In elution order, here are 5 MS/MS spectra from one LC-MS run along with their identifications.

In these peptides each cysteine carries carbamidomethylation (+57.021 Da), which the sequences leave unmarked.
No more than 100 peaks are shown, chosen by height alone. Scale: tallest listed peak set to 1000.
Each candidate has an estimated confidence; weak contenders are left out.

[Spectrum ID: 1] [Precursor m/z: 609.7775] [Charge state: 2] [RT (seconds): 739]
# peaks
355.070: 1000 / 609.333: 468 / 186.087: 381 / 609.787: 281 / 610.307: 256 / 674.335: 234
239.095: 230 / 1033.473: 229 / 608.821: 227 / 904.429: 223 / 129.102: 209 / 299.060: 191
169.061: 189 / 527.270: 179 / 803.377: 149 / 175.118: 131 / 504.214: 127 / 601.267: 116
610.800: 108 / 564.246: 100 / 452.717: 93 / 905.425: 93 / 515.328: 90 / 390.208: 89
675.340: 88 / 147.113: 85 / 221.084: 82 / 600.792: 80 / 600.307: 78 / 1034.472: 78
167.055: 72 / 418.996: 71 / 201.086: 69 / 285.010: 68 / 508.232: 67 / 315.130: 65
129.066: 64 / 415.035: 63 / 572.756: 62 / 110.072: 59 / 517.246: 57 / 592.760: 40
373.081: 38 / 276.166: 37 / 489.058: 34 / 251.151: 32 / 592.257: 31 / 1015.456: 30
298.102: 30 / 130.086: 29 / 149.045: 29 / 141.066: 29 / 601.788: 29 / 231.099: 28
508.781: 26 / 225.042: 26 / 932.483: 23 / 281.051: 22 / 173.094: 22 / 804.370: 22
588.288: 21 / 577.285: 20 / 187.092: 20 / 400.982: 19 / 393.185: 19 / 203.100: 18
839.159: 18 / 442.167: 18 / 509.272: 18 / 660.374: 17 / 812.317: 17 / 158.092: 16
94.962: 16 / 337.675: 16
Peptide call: GQETEFHNTR
Posterior probability: 0.99
Other contenders: none in contention
Elemental formula: C50H75N17O19 | Bond coverage: 8 of 9 | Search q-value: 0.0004
Fragment ions:
ion	m/z
Imm-H	110.072
a2	158.092
b2-NH3	169.061
y1	175.118
b2	186.087
b2 M+1	187.092
int ET-CO	203.100
int ET	231.099
y2	276.166
b3-NH3	298.102
b3	315.130
y5²⁺	337.675
y3	390.208
y6-H2O²⁺	393.185
y7²⁺	452.717
y8-H2O²⁺	508.232
y8²⁺	517.246
y4	527.270
y9-NH3²⁺	572.756
parent-NH3²⁺	601.267
y5	674.335
y5 M+1	675.340
y6	803.377
b7-NH3	812.317
y7	904.429
y7 M+1	905.425
y8-H2O	1015.456
y8	1033.473
y8 M+1	1034.472

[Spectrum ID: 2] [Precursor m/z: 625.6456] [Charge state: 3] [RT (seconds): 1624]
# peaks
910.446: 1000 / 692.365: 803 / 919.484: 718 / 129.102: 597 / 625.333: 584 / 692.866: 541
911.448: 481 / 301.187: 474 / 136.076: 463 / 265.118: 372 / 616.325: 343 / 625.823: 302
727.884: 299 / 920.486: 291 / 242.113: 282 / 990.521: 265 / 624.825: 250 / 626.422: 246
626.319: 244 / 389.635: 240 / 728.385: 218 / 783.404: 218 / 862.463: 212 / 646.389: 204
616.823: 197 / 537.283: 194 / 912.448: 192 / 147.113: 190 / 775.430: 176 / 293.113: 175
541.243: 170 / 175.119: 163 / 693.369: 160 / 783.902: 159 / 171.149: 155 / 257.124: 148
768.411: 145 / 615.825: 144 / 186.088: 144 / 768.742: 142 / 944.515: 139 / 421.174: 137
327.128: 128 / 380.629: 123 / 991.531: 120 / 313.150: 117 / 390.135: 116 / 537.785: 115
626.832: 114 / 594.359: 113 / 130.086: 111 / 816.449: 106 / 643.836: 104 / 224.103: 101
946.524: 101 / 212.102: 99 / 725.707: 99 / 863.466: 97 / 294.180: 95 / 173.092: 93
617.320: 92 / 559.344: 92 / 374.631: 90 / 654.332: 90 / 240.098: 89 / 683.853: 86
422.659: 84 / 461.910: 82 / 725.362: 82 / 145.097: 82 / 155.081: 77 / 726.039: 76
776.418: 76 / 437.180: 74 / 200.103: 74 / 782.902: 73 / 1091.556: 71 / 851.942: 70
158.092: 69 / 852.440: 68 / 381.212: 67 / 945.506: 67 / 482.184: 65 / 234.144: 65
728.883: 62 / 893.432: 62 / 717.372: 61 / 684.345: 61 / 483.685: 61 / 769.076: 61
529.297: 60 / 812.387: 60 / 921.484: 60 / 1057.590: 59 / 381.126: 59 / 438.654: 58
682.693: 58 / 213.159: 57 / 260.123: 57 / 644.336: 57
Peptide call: YEQAPNDIQEKEIAAR
Posterior probability: 0.95
Other contenders: none in contention
Elemental formula: C80H127N23O29 | Bond coverage: 8 of 15 | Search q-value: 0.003
Fragment ions:
ion	m/z
Imm-Y	136.076
y1-NH3	158.092
y1	175.119
a2	265.118
b2	293.113
int PND	327.128
b3	421.174
y9²⁺	529.297
y11²⁺	643.836
y11²⁺ M+1	644.336
y12-NH3²⁺	683.853
y12²⁺	692.365
y12²⁺ M+1	692.866
y12²⁺ M+2	693.369
y13²⁺	727.884
y13²⁺ M+1	728.385
y13²⁺ M+2	728.883
y14-H2O²⁺	782.902
y14-NH3²⁺	783.404
y14-NH3²⁺ M+1	783.902
y7	816.449
y8	944.515
y9	1057.590

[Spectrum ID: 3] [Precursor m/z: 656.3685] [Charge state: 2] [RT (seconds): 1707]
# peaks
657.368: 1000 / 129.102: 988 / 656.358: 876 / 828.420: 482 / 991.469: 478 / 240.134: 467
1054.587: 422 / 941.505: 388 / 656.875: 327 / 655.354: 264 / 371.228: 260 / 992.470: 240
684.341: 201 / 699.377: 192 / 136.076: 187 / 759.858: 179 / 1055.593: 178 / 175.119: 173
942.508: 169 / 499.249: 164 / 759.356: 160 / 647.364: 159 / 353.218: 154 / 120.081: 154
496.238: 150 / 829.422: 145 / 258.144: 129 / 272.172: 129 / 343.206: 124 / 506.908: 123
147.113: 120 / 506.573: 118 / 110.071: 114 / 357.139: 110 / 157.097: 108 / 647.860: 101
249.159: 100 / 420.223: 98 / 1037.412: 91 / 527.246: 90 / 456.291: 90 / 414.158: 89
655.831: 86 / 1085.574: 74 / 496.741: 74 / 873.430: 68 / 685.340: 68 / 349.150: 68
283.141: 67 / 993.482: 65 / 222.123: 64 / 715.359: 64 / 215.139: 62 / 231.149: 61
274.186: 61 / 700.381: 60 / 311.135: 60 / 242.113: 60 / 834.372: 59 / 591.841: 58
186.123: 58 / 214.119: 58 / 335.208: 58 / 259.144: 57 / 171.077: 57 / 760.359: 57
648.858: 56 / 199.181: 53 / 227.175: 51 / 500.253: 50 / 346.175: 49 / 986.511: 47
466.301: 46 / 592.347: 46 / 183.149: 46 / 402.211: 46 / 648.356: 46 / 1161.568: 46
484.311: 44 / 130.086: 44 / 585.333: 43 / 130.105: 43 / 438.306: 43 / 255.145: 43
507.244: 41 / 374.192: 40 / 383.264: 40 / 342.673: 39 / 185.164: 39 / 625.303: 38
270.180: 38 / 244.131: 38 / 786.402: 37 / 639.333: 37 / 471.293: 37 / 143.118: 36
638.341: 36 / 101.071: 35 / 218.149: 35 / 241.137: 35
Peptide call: EKLIENEIAPR
Posterior probability: 0.99
Other contenders: none in contention
Elemental formula: C57H98N16O19 | Bond coverage: 10 of 10 | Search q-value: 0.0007
Fragment ions:
ion	m/z
y1	175.119
b2-H2O	240.134
b2-H2O M+1	241.137
y2-NH3	255.145
b2	258.144
y2	272.172
y3	343.206
b3-H2O	353.218
b3	371.228
y4	456.291
b4-H2O	466.301
b4	484.311
y5	585.333
y10²⁺	591.841
y10²⁺ M+1	592.347
parent-H2O²⁺	647.364
parent-H2O²⁺ M+1	647.860
parent-H2O²⁺ M+2	648.356
parent-H2O²⁺ M+3	648.858
y6	699.377
y6 M+1	700.381
y7	828.420
y7 M+1	829.422
y8	941.505
y8 M+1	942.508
y9	1054.587
y9 M+1	1055.593

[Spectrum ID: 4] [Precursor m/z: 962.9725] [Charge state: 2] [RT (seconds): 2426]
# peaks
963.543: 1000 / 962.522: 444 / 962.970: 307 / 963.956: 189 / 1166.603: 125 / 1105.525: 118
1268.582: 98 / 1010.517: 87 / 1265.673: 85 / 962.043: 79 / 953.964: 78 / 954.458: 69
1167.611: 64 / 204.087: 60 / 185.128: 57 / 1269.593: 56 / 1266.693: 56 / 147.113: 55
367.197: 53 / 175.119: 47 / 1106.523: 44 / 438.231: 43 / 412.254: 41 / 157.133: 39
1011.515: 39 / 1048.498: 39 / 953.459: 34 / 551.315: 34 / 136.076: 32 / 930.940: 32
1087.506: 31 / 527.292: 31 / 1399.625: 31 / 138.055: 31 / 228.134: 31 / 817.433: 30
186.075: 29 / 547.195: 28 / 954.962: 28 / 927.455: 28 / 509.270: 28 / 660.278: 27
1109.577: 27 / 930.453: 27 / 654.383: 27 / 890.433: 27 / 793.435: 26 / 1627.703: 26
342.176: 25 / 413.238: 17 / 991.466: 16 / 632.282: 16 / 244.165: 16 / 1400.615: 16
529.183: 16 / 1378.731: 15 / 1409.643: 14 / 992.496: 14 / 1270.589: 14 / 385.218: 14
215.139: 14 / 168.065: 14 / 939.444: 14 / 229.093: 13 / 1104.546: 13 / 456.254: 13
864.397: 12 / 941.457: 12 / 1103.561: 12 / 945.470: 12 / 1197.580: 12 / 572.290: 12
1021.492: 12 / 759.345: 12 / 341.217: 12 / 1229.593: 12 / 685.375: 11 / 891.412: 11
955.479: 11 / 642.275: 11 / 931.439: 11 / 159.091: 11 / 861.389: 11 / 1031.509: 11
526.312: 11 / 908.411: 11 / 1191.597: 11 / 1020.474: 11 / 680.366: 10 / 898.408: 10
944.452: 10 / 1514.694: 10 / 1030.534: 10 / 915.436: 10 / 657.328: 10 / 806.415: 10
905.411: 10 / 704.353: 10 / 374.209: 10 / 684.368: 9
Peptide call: ASGSDEIVGVGFDKSDTLK
Posterior probability: 0.90
Other contenders: none in contention
Elemental formula: C82H133N21O32 | Bond coverage: 8 of 18 | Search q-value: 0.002
Fragment ions:
ion	m/z
y1	147.113
b6-H2O	529.183
b6	547.195
a7	632.282
b7-H2O	642.275
b7	660.278
b8	759.345
y7	806.415
b10	915.436
y18²⁺	927.455
parent-H2O²⁺	953.964
parent-H2O²⁺ M+1	954.458
parent-H2O²⁺ M+2	954.962
parent²⁺	962.970
y9-H2O	992.496
y9	1010.517
y9 M+1	1011.515
y10	1109.577
y11	1166.603
y11 M+1	1167.611
y12	1265.673
y13	1378.731

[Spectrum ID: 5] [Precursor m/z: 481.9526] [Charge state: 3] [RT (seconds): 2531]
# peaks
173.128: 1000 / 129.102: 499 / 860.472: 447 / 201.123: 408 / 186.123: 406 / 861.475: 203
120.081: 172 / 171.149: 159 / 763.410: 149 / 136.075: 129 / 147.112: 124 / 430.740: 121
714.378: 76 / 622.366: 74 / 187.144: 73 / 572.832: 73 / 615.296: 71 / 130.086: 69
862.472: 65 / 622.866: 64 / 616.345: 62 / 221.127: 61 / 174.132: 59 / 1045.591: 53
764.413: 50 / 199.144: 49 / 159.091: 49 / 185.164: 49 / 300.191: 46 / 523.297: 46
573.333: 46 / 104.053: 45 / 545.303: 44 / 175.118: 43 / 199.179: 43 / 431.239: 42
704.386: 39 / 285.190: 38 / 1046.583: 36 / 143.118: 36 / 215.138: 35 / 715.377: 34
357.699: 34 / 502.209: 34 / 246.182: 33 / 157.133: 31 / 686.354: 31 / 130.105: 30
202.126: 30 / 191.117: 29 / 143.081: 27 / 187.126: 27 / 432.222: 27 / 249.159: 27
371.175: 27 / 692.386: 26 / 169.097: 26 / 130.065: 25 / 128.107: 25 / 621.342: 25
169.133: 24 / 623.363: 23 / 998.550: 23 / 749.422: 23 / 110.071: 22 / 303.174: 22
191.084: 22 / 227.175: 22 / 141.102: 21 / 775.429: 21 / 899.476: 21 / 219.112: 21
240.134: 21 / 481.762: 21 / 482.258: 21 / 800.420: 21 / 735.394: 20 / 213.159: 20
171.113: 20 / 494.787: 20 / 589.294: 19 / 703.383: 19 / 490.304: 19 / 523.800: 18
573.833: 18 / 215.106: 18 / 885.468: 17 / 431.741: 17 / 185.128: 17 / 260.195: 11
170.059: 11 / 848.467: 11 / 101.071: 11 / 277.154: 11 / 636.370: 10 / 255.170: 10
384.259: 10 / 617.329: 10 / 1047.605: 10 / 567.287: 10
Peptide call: SLVVGKPAAMMLVK
Posterior probability: 0.99
Other contenders: none in contention
Elemental formula: C65H118N16O16S2 | Bond coverage: 10 of 13 | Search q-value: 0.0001
Fragment ions:
ion	m/z
Imm-M	104.053
y1-H2O	129.102
y1-NH3	130.086
y1-H2O M+1	130.105
int PA-CO	141.102
int AA	143.081
y1	147.112
int PA	169.097
int VV-CO	171.149
a2	173.128
a2 M+1	174.132
int LV-CO	185.164
int GK	186.123
int GK M+1	187.126
int VV	199.144
b2	201.123
b2 M+1	202.126
int LV	213.159
int PAA	240.134
y2	246.182
int VGK	285.190
b3	300.191
int PAAM	371.175
int VVGK	384.259
y8²⁺	430.740
y8²⁺ M+1	431.239
y8²⁺ M+2	431.741
y4	490.304
y9²⁺	494.787
y10²⁺	523.297
y10²⁺ M+1	523.800
y11²⁺	572.832
y11²⁺ M+1	573.333
y11²⁺ M+2	573.833
int PAAMML	615.296
y5	621.342
y12²⁺	622.366
y12²⁺ M+1	622.866
y12²⁺ M+2	623.363
y6	692.386
y8	860.472
y8 M+1	861.475
y8 M+2	862.472
y10	1045.591

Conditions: The peptides come from proteins digested with trypsin.